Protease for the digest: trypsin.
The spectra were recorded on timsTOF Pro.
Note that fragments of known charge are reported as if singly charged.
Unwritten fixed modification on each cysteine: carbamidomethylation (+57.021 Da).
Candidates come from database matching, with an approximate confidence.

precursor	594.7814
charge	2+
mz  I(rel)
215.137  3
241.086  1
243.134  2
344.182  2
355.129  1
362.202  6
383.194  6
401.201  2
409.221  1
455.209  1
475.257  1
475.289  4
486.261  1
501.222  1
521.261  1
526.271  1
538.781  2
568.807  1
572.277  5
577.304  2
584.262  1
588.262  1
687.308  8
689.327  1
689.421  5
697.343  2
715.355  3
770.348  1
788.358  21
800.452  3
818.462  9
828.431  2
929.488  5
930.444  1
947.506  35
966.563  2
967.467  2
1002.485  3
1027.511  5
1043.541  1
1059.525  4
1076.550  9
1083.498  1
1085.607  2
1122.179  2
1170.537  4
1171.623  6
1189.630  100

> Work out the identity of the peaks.
y3 (409.221), y4 (572.277), y5 (687.308), y6 (788.358), y7 (1002.485), y8 (1059.525), b3 (401.201), y6-H2O (770.348), y8-H2O^2 (521.261), b3-H2O (383.194)

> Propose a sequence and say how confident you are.
EGK(hib)TDYYAR (prob. 0.90)

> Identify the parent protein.
Large ribosomal subunit protein uL18 (Rpl5, P47962), residues 25 to 33.

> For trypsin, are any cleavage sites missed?
None were missed.

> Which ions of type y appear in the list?
y3, y4, y5, y6, y7 and y8.